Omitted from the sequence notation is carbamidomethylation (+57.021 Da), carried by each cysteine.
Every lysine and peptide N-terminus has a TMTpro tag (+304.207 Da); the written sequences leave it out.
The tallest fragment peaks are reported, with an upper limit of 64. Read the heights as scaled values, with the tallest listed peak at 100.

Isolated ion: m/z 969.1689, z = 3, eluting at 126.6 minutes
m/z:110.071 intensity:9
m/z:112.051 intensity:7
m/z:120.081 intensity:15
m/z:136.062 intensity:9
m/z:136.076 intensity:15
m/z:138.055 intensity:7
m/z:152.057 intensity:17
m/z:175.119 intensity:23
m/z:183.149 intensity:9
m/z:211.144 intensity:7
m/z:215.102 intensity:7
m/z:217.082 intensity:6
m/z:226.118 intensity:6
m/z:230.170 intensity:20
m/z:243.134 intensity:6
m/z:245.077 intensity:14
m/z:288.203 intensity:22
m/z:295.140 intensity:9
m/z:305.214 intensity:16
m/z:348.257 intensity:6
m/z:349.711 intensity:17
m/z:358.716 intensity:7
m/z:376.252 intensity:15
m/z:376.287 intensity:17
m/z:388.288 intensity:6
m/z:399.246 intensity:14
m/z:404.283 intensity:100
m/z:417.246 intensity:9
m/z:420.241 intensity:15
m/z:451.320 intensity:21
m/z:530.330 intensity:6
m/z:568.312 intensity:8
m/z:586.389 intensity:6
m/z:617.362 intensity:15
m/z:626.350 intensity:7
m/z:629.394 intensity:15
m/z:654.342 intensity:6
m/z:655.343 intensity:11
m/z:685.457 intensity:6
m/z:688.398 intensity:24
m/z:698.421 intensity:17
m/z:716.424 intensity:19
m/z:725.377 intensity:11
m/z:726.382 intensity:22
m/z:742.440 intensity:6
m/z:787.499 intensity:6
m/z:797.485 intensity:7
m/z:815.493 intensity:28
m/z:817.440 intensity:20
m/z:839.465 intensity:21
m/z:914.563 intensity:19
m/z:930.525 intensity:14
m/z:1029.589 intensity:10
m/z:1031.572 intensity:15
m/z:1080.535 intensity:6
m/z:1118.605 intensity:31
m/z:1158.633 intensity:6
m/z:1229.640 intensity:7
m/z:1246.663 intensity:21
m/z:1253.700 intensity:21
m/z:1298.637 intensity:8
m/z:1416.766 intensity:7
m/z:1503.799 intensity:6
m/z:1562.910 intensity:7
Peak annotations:
* 404.283 = b1
* 1118.605 = y10
* 815.493 = b5
* 688.398 = y6
* 175.119 = y1
* 288.203 = y2
* 1246.663 = y11
* 817.440 = y7
* 716.424 = b4
* 914.563 = b6
* 376.287 = a1
* 698.421 = b4-H2O
* 305.214 = intact tag
* 629.394 = b3
* 1031.572 = y9
* 617.362 = y5
* 245.077 = internal DE
* 930.525 = y8
* 1029.589 = b7
* 417.246 = y3
* 1416.766 = y13
* 797.485 = b5-H2O
* 1229.640 = y11-NH3
* 215.102 = internal VD
* 217.082 = internal DE-CO
* 787.499 = a5
* 243.134 = internal LE
* 1503.799 = y14
* 530.330 = y4
* 226.118 = internal PQ
* 1158.633 = b8
Putative peptide: VPQSVVDEEDSGLQSTLEASLELR (confidence 0.99)
Formula: C117[13C]7H206N30[15N]2O47
Monoisotopic mass: 2904.4889 Da
Matched intensity: 58%
Bond coverage: 20 of 23
Organism: Homo sapiens
Probable second peptide in the scan: APLVPPGSPVVNALFR (2+), giving b3 586.389, b4 685.457, y12 1253.700, y15 1562.910

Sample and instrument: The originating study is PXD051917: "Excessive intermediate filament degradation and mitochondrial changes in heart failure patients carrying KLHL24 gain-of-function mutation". Sample species: Homo sapiens. The study asks how a gain-of-function mutation in the ubiquitin ligase adaptor KLHL24 causes heart failure. It compares patient-derived induced pluripotent stem cell cardiomyocytes carrying the mutation with gene-repaired isogenic controls by TMT proteomics, and patient left ventricle tissue with control tissue by label-free proteomics. The proteins had been digested by trypsin. The instrument in this experiment was Orbitrap Exploris 480; ions were fragmented by HCD.